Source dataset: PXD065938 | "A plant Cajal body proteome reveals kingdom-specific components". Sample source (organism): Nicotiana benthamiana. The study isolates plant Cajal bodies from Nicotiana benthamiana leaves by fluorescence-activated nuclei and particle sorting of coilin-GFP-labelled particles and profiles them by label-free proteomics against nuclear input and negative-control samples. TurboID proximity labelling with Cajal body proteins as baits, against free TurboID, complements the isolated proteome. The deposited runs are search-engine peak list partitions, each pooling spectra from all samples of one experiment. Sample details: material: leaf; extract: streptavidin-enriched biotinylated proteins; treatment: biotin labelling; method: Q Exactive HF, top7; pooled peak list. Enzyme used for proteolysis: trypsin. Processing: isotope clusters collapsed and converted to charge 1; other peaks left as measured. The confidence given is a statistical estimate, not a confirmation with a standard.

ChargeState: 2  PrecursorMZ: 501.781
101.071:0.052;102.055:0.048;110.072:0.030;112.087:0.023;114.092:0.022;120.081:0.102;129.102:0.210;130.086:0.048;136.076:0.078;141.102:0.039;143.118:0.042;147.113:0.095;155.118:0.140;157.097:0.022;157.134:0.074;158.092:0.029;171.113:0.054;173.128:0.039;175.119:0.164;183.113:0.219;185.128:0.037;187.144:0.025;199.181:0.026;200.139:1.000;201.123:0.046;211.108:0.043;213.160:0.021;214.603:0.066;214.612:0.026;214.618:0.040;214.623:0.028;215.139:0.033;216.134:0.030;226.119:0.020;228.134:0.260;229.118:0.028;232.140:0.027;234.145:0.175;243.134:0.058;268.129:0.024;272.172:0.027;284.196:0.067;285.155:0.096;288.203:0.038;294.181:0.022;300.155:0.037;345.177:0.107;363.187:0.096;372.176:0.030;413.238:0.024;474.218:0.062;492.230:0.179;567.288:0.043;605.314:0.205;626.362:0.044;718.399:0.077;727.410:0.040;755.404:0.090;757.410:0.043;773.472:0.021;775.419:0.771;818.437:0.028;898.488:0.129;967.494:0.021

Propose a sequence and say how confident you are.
{"NLGLIEESK": "strong"}

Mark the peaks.
imm(E) (102.055) | y(1)-H2O (129.102) | y(1)-NH3 (130.086) | internal-LG-CO (143.118) | y(1) (147.113) | internal-LG (171.113) | a(2) (200.139) | b(2)-NH3 (211.108) | internal-IE-CO (215.139) | y(2)-H2O (216.134) | b(2) (228.134) | y(2) (234.145) | internal-IE (243.134) | b(3)-NH3 (268.129) | internal-LGL (284.196) | b(3) (285.155) | y(3)-H2O (345.177) | y(3) (363.187) | internal-IEE (372.176) | internal-GLIE (413.238) | y(4)-H2O (474.218) | y(4) (492.230) | y(5) (605.314) | y(6) (718.399) | y(7)-H2O (757.410) | y(7) (775.419)

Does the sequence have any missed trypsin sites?
None were missed.

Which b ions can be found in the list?
b2 and b3.